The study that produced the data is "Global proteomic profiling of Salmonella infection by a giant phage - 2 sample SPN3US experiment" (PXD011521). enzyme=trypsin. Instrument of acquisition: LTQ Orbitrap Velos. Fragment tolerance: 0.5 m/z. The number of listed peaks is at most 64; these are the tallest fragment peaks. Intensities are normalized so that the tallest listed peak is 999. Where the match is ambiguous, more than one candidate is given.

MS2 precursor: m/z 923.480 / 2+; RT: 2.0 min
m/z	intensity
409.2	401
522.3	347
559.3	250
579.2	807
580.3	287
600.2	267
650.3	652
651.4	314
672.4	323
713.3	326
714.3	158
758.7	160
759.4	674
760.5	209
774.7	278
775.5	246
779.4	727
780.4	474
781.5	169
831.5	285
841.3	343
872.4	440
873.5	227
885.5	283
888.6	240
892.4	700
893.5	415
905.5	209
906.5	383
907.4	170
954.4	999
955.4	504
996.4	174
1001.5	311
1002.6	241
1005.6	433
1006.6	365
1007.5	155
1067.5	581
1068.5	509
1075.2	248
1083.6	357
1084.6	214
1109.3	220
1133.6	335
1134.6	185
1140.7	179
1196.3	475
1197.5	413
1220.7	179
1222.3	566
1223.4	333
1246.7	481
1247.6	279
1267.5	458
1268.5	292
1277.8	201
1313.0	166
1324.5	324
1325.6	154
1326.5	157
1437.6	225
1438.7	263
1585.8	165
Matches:
1) [Delta:H(2)C(2)]-DLSEELQILEAGLFSR (prob. 85%)
Modified residues: an acetaldehyde adduct on the N-terminus | Monoisotopic mass: 1844.9520 Da | Explained intensity: 52% | Backbone bonds with an ion: 9 of 15
Peak identities: y3 (409.2), y4 (522.3), y5 (579.2), y5 isotope (580.3), b5 (600.2), y6 (650.3), y6 isotope (651.4), b6 (713.3), b6 isotope (714.3), y7 (779.4), y7 isotope (780.4), b7 (841.3), y8 (892.4), y8 isotope (893.5), b8 (954.4), b8 isotope (955.4), y9 (1005.6), b9 (1067.5), y10 (1133.6), y10 isotope (1134.6), y11 (1246.7), y11 isotope (1247.6), b11 (1267.5), b11 isotope (1268.5), b12 (1324.5), b12 isotope (1325.6), b13 (1437.6)